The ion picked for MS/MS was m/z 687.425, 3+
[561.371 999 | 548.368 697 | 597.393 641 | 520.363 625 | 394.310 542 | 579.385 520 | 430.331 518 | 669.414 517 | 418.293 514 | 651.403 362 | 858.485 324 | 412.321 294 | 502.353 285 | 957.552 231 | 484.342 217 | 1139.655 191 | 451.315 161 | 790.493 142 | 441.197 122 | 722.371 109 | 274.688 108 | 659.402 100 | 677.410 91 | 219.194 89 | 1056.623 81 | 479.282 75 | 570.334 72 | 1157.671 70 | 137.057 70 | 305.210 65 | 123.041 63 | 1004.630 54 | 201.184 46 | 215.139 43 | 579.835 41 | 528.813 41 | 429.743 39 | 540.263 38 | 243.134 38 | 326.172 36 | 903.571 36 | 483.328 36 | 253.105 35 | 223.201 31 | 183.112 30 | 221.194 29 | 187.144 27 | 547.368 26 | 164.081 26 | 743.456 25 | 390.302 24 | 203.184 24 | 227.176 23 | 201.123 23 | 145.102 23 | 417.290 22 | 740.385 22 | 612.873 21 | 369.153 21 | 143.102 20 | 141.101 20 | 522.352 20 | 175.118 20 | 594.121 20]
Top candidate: (itraq8)-IPLDDVVTILEPK(itraq8)
Confidence in the match: confident
Calculated monoisotopic mass: 2059.2390 Da | Explained intensity: 32% | Cleavages seen: 10 of 12 | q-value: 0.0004 | Protein: 40S ribosomal protein S3 (PTTT1_LOCUS48899, A0A8J9X6S6) | Protein positions: 198-210
Explained peaks: y1 451.315, y2 548.368, y2(2+) 274.688, y3 677.410, y4 790.493, y5 903.571, y6 1004.630, y9(2+) 659.402, b1 418.293, b4 743.456, b5 858.485, b6 957.552, b7 1056.623, b8 1157.671, b8-H2O 1139.655, a1 390.302, internal PLD 326.172, internal PLDD 441.197, internal PLDDV 540.263, cleaved tag 305.210

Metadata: The sample under study is from Phaeodactylum tricornutum. The digest was prepared with trypsin. The mass spectrometer used for acquisition was LTQ Orbitrap Velos.